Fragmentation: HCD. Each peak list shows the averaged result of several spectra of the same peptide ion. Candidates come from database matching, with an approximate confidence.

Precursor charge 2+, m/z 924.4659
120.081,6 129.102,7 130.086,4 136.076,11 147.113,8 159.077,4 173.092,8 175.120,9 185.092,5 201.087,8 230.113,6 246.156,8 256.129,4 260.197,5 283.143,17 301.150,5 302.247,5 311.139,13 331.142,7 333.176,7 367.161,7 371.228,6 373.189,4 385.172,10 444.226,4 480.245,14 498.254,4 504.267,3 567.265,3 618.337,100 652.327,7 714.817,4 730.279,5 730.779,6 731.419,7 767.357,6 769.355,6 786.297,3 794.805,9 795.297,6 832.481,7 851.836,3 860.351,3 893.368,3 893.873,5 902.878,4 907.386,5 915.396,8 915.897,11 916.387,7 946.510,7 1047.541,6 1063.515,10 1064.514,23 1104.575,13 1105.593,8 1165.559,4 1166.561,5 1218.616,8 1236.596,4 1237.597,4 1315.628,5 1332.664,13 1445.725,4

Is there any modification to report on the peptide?
Nope.

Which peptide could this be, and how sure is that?
AETTLNNGTNTIPFQAR, probability 0.99

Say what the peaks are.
{"175.120": "y1", "246.156": "y2", "618.337": "y5", "731.419": "y6", "832.481": "y7", "946.510": "y8", "1047.541": "y9", "1104.575": "y10", "1218.616": "y11", "1332.664": "y12", "1445.725": "y13", "201.087": "b2", "1315.628": "y12-NH3", "385.172": "b4-H2O", "498.254": "b5-H2O", "173.092": "a2", "159.077": "internal GT", "373.189": "internal PFQ", "444.226": "internal PFQA", "120.081": "Imm-F", "1105.593": "y10 iso1"}

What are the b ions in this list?
b2.

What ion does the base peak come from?
m/z 618.337 is assigned as y5, that is, the last 5 residues (PFQAR), charge 1+.

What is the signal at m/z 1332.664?
It is y12 at m/z 1332.664: the last 12 residues (NNGTNTIPFQAR), charge 1+.

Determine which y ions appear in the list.
y1, y2, y5, y6, y7, y8, y9, y10, y11, y12 and y13.